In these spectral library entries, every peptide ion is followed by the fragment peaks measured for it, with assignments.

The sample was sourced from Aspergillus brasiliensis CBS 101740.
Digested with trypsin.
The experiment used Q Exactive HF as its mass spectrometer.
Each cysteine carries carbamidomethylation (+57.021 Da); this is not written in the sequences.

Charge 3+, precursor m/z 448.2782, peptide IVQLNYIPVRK
(101.071, 64) = immonium Q,(120.081, 64),(121.628, 46),(129.102, 63) = y1-18,(130.066, 90)
(136.075, 279) = immonium Y,(149.023, 122),(169.133, 44) = internal-PV-28,(175.119, 87),(178.053, 163)
(185.164, 349) = a2,(196.144, 51),(197.127, 85) = internal-PV,(210.025, 76),(213.159, 77) = b2
(214.155, 126),(228.134, 140) = internal-VQ,(250.170, 111) = y4^2,(278.114, 54) = internal-NY,(338.182, 52)
(339.166, 106),(341.218, 160) = b3,(360.027, 71),(361.026, 75),(362.026, 248)
(371.241, 246),(391.199, 71) = internal-LNY,(433.015, 47),(482.306, 53) = y4-17,(499.335, 999) = y4
(519.262, 46),(556.833, 61),(557.327, 45) = y9-17^2,(602.043, 44),(612.415, 94) = y5
(615.322, 59),(731.406, 45) = b6,(775.468, 72) = y6,(889.521, 149) = y7,(1002.601, 80) = y8
Probability: 0.99